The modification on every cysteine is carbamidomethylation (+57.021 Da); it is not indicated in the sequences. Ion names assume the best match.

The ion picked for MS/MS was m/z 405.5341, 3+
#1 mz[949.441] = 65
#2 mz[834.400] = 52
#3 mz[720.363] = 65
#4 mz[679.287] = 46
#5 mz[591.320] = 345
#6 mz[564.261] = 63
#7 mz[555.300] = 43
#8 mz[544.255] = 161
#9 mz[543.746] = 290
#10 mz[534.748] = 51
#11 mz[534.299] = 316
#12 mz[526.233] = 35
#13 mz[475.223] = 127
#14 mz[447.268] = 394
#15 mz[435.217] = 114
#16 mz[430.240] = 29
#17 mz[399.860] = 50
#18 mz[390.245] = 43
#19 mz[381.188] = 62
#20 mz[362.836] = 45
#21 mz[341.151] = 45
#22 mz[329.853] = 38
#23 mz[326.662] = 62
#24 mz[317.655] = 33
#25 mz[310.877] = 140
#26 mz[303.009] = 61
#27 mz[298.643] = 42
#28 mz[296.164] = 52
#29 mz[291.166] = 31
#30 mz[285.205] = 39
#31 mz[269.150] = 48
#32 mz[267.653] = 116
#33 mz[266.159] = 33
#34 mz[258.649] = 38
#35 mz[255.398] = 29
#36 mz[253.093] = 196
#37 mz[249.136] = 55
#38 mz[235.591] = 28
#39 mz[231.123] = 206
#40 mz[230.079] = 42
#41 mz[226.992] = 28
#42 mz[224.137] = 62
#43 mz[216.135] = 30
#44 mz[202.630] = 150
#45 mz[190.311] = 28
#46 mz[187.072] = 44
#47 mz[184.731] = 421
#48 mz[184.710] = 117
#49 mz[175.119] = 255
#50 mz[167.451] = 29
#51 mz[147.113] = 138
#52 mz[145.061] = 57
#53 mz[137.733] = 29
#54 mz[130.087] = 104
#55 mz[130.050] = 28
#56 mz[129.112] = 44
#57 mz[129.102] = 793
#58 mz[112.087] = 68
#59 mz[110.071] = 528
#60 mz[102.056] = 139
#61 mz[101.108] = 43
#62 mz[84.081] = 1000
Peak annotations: 84.081 [immonium K-NH3], 110.071 [immonium H], 447.268 [y4], 591.320 [y6], 534.299 [y5], 543.746 [y10^2+], 175.119 [y1], 102.056 [immonium E], 475.223 [y9^2+], 267.653 [y5^2+], 112.087 [immonium R-NH3], 949.441 [y9], 720.363 [y7], 381.188 [b3], 224.137 [y4^2+], 249.136 [b2-NH3], 296.164 [y6^2+], 834.400 [y8], 534.748 [y10-H2O^2+], 399.860 [prec-NH3^3+], 341.151 [b6^2+], 362.836 [y10^3+], 129.112 [immonium R], 390.245 [y3], 101.108 [a1], 285.205 [y2-H2O], 258.649 [y5-H2O^2+], 266.159 [b2], 430.240 [y4-NH3]
Possible peptides:
#1 KHDNEGSGSKR [high, 99%]
Chemical formula: C47H79N19O19; Precursor error: +0.4 ppm; Matched intensity: 57%; Backbone bonds with an ion: 9 of 10; From protein: X-ray repair cross-complementing protein 6 (XRCC6, P12956); Protein's organism: Homo sapiens; Measured neutral mass: 1213.580 Da; Order not fixed by the main ion series: S9-K10

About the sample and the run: Species: Homo sapiens. The sample: material: high-grade serous ovarian tumour tissue; clinical group: high-grade serous ovarian cancer. Digestion was done with trypsin. These are HCD spectra.